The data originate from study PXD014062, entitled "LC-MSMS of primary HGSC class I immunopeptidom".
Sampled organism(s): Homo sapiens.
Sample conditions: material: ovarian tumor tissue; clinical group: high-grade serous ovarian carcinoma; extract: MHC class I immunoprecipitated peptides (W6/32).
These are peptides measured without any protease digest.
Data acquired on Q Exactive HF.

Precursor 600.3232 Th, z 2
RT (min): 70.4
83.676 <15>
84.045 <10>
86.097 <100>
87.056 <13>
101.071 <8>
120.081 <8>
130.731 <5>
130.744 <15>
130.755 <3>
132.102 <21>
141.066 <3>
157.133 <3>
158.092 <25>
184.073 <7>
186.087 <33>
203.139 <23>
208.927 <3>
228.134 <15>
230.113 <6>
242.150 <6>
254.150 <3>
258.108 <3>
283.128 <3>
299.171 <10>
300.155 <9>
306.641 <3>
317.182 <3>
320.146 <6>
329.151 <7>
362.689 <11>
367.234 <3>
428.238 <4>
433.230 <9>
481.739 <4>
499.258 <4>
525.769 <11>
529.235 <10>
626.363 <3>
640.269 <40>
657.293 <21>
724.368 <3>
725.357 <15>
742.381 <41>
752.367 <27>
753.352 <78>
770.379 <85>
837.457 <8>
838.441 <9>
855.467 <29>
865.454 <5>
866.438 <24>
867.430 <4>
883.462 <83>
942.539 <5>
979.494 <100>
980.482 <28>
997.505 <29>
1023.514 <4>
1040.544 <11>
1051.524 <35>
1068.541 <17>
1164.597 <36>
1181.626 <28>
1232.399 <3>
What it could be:
1) QEDRQLINAL: 99%
PTMs: none
Precursor mass error: +1.0 ppm
Intensity explained: 83%
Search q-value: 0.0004
Source protein: Collagen alpha-3(VI) chain (COL6A3, P12111)
Neutral mass: 1198.632 Da
Assigned peaks:
* 132.102 = y1
* 203.139 = y2
* 317.182 = y3
* 942.539 = y8
* 258.108 = b2
* 529.235 = b4
* 657.293 = b5
* 329.151 = b5^2+
* 770.379 = b6
* 883.462 = b7
* 997.505 = b8
* 499.258 = b8^2+
* 1068.541 = b9
* 299.171 = y3-H2O
* 300.155 = y3-NH3
* 640.269 = b5-NH3
* 320.146 = b5-H2O^2+
* 752.367 = b6-H2O
* 753.352 = b6-NH3
* 865.454 = b7-H2O
* 866.438 = b7-NH3
* 433.230 = b7-H2O^2+
* 979.494 = b8-H2O
* 980.482 = b8-NH3
* 1051.524 = b9-NH3
* 525.769 = b9-H2O^2+
* 101.071 = a1
* 230.113 = a2
* 742.381 = a6
* 855.467 = a7
* 1040.544 = a9
* 158.092 = int. NA-CO
* 186.087 = int. NA
* 228.134 = int. IN
* 242.150 = int. QL
* 84.045 = immonium E-H2O
* 86.097 = immonium L/I
* 87.056 = immonium N